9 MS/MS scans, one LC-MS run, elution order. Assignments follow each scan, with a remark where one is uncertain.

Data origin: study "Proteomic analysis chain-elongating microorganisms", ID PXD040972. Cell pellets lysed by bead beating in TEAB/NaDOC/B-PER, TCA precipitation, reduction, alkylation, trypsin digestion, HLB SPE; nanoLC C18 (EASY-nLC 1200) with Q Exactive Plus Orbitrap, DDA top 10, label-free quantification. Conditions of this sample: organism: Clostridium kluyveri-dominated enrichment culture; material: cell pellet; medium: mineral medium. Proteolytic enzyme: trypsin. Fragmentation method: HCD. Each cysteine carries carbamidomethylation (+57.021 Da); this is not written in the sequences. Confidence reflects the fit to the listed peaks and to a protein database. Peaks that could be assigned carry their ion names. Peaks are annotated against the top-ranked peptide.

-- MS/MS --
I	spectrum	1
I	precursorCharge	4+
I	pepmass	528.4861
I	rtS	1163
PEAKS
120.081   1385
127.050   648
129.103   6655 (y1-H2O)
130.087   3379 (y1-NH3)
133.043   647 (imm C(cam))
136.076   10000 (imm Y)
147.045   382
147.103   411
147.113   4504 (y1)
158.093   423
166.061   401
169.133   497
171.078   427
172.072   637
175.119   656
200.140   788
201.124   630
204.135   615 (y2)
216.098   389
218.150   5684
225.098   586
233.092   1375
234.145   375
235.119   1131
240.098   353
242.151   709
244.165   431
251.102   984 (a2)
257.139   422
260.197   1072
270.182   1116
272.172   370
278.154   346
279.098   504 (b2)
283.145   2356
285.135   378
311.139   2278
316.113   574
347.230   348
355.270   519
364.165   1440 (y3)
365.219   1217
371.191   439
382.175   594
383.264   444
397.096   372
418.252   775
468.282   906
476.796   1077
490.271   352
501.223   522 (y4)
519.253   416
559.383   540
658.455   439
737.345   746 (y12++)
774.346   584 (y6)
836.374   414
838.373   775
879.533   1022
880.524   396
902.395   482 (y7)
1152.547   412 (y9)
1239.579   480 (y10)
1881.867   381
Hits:
- YDGNTSPHSHIQCLHCGK	99%
Molecular formula: C87H131N29O29S2; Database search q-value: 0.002

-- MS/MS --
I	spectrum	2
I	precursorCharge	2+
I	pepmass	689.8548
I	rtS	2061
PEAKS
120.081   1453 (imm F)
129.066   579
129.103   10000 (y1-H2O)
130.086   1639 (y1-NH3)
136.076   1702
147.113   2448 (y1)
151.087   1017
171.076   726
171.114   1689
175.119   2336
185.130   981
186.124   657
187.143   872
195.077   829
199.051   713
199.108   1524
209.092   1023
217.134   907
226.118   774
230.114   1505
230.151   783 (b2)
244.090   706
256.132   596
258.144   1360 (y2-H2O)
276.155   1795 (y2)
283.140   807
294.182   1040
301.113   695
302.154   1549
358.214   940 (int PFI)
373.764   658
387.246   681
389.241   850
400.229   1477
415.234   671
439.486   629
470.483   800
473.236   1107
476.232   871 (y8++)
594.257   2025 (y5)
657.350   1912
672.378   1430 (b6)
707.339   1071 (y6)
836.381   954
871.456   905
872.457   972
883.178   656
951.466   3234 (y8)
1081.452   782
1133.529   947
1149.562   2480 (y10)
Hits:
- KTPTPFISACEK	90%
Molecular formula: C61H99N15O19S; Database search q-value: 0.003

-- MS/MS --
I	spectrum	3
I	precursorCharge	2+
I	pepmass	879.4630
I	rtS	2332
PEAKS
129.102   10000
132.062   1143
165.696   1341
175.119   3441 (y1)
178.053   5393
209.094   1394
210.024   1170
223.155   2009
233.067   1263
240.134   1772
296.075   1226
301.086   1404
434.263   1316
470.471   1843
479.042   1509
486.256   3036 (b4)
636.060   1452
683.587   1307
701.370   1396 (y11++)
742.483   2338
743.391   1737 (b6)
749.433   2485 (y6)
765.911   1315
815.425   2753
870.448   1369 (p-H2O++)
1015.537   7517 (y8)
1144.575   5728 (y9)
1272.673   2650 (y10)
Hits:
- LDKEKEHEIYNAIR	90%
Molecular formula: C77H124N22O25; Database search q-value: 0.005

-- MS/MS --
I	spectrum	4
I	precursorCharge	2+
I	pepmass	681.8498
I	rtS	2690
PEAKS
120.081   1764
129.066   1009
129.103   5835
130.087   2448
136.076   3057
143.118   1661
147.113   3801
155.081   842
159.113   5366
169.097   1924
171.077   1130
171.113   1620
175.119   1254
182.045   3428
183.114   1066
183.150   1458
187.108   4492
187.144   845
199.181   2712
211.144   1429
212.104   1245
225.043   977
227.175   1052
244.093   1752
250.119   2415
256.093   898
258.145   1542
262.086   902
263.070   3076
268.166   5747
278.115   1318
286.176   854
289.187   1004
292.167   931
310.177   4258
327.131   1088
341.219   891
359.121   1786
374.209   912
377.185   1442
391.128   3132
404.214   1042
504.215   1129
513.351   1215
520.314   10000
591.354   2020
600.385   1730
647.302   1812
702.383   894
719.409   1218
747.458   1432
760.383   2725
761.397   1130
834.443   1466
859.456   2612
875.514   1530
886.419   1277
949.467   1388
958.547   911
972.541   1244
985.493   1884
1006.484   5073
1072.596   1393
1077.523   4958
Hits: no peptide assigned
Seems to contain ions of: DM(+15.99)QLVINEDAAK (2+), giving 147.113 -> y1, 263.070 -> b2, 289.187 -> y3, 391.128 -> b3, 404.214 -> y4, 504.215 -> b4, 647.302 -> y6, 760.383 -> y7, 859.456 -> y8, 972.541 -> y9

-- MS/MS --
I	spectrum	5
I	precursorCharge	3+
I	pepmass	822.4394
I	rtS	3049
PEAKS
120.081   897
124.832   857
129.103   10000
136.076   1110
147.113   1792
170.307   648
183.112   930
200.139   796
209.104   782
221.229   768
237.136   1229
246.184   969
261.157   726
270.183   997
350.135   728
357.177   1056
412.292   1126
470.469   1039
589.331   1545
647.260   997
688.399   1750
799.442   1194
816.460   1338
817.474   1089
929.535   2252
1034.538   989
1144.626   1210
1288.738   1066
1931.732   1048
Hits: unknown
Seems to contain ions of: KLGIVYNTSETNSQIQVENAKK (3+), giving 147.113 -> y1, 412.292 -> b4, 589.331 -> y5, 688.399 -> y6, 816.460 -> y7, 929.535 -> y8, 1144.626 -> y10

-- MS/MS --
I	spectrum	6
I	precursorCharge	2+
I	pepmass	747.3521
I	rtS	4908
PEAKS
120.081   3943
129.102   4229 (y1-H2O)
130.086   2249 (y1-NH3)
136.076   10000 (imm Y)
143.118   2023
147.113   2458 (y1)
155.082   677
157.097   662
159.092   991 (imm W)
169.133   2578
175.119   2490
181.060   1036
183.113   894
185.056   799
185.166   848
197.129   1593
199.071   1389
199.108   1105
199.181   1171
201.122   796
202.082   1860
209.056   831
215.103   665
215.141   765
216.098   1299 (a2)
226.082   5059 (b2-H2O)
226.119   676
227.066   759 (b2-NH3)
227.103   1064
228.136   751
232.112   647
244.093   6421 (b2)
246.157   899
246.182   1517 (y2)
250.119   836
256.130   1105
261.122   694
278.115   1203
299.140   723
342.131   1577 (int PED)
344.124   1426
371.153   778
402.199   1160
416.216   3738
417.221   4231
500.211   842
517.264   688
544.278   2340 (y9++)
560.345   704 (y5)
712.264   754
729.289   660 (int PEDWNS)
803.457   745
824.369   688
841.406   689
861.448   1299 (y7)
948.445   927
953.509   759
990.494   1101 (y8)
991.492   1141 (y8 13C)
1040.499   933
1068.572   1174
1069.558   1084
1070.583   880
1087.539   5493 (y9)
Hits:
- ENYPEDWNSIVK	95%
Molecular formula: C67H96N16O23; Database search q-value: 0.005

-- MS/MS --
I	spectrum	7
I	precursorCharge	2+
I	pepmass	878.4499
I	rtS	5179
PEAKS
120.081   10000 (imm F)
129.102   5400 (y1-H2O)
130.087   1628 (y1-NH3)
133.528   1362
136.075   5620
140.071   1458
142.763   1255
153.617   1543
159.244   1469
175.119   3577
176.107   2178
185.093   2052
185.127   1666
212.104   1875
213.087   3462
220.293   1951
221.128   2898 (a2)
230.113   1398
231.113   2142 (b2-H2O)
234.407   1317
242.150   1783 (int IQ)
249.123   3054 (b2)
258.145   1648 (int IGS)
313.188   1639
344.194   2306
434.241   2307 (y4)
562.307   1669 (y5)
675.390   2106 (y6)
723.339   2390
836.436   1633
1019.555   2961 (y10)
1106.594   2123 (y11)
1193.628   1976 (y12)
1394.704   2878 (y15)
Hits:
- FTIGSGSSGTSVIQMGVK	90%
Molecular formula: C75H126N20O26S; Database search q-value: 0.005

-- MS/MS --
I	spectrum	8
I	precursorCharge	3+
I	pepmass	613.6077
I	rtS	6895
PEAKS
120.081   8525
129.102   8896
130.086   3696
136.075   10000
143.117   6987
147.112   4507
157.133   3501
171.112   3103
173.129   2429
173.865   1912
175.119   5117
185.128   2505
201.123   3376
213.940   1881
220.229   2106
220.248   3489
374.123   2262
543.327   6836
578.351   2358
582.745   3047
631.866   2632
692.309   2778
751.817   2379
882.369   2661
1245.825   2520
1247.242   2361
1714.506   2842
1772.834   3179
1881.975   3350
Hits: no peptide assigned

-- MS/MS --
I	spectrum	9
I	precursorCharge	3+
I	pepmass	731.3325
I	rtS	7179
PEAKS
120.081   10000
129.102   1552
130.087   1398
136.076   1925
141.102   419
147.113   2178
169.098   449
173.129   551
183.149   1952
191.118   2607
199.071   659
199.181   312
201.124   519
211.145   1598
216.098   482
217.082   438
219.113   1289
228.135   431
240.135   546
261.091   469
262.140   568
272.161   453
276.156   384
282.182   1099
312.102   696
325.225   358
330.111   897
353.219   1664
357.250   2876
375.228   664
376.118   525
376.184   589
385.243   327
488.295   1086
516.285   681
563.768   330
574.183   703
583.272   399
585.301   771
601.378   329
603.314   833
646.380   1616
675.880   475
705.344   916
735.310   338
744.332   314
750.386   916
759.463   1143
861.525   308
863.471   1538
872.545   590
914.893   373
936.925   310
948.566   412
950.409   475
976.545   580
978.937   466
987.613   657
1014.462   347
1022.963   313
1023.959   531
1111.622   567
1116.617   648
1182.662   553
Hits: unidentified